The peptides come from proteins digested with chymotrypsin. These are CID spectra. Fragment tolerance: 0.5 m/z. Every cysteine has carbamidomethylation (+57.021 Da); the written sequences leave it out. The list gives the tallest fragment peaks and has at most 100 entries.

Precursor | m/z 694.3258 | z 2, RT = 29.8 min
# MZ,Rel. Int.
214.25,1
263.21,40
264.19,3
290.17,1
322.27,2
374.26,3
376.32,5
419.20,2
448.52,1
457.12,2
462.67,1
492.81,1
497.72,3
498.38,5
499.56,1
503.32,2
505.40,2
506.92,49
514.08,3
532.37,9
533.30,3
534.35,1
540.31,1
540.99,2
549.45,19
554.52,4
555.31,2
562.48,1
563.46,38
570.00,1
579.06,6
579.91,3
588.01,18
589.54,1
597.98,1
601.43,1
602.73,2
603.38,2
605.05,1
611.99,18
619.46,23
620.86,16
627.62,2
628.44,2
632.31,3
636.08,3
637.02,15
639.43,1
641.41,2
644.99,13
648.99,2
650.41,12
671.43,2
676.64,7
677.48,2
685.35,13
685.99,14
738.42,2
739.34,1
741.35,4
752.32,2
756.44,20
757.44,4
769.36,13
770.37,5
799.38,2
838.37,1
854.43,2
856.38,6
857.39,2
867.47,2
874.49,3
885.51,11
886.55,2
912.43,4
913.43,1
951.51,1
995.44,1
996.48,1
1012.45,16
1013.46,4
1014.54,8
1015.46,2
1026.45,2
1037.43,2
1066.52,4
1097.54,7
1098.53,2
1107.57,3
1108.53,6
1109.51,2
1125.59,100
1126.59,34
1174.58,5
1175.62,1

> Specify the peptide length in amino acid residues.
Length: 11 residues.

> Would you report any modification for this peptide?
No, none.

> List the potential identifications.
{"VNCEEHSRIPF": "99%"}

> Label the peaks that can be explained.
y2+ (263.21), b3+ (374.26), y3+ (376.32), b8++ (506.92), y4+ (532.37), y4+ M+1 (533.30), b9++ (563.46), y9++ (588.01), b10++ (611.99), y5+ (619.46), b5+ (632.31), y10++ (644.99), precursor-H2O++ (685.35), a6+ (741.35), y6+ (756.44), y6+ M+1 (757.44), b6+ (769.36), b6+ M+1 (770.37), b7+ (856.38), b7+ M+1 (857.39), y7+ (885.51), y7+ M+1 (886.55), b8+ (1012.45), b8+ M+1 (1013.46), y8+ (1014.54), y8+ M+1 (1015.46), a9+ (1097.54), b9-H2O+ (1107.57), b9-NH3+ (1108.53), b9-NH3+ M+1 (1109.51), b9+ (1125.59), b9+ M+1 (1126.59), y9+ (1174.58), y9+ M+1 (1175.62)

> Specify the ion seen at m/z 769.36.
The annotation at m/z 769.36 is b6+, which stands for the first 6 residues (VNCEEH), charge 1+.

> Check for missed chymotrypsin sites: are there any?
No site was missed.